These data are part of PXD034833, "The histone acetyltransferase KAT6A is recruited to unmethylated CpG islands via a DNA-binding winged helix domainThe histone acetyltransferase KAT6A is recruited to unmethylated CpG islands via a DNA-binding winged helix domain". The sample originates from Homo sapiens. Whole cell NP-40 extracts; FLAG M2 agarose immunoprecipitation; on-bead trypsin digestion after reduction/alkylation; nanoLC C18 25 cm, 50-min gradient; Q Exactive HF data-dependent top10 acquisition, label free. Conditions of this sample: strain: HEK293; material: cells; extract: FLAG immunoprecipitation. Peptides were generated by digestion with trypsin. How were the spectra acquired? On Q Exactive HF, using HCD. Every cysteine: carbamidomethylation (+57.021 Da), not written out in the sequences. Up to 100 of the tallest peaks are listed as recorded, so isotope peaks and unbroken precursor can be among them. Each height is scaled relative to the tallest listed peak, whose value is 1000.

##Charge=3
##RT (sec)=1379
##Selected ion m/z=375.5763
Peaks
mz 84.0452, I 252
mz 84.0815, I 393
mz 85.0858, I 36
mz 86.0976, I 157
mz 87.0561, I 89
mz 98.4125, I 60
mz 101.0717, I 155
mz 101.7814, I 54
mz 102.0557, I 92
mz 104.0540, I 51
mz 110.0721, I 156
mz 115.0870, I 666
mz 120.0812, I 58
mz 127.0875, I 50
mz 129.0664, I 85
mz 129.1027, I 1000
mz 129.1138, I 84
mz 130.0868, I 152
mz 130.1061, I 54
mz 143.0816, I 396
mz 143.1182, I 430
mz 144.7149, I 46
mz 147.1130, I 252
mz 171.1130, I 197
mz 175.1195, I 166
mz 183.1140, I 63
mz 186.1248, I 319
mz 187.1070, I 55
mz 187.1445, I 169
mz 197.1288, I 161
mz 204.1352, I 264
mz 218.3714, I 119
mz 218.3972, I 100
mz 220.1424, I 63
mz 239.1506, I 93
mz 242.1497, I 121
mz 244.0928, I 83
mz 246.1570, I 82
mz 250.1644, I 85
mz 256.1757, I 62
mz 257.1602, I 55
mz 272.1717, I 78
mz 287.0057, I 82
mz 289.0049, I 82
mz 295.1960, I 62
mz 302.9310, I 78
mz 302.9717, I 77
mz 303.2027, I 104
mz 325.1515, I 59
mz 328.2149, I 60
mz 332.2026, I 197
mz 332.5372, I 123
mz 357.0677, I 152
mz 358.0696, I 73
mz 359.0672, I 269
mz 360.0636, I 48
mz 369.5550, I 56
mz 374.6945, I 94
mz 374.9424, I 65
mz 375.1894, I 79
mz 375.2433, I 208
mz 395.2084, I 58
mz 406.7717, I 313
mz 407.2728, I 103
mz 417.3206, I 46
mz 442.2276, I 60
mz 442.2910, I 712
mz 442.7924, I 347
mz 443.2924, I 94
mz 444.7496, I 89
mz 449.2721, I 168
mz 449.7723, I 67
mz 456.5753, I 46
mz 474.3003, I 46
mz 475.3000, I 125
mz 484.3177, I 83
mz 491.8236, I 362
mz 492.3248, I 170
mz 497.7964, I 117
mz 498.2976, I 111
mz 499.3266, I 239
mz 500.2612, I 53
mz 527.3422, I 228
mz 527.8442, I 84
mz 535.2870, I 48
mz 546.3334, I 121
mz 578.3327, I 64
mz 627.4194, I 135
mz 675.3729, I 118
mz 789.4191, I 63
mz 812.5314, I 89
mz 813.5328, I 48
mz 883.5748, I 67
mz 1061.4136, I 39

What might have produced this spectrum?
AAVAGKKPVVGK
Confidence in the match: confident
Alternatives: none in contention

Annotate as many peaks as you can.
y1 +K 147.1130, y2 +G 204.1352, y3 +V 303.2027, y5 +PV 499.3266, y5 2+ 250.1644, y6 +K 627.4194, y8 +GK 812.5314, y8 2+ 406.7717, y9 +A 883.5748, y9 2+ 442.2910, y9 3+ 295.1960, y10 2+ +V 491.8236, y11 2+ +A 527.3422, b2 +AA 143.0816, b3 +V 242.1497, y1-H2O 129.1027, y1-NH3 130.0868, y2-H2O 186.1248, y2-NH3 187.1070, a2 115.0870, int(AGK) 257.1602, K-NH3 immonium 84.0815, K-NH3 immonium M+1 85.0858, y1-H2O M+1 130.1061, y8 2+ M+1 407.2728, y9 2+ M+1 442.7924, y9 2+ M+2 443.2924, y10 2+ M+1 492.3248, y11 2+ M+1 527.8442, y8 M+1 813.5328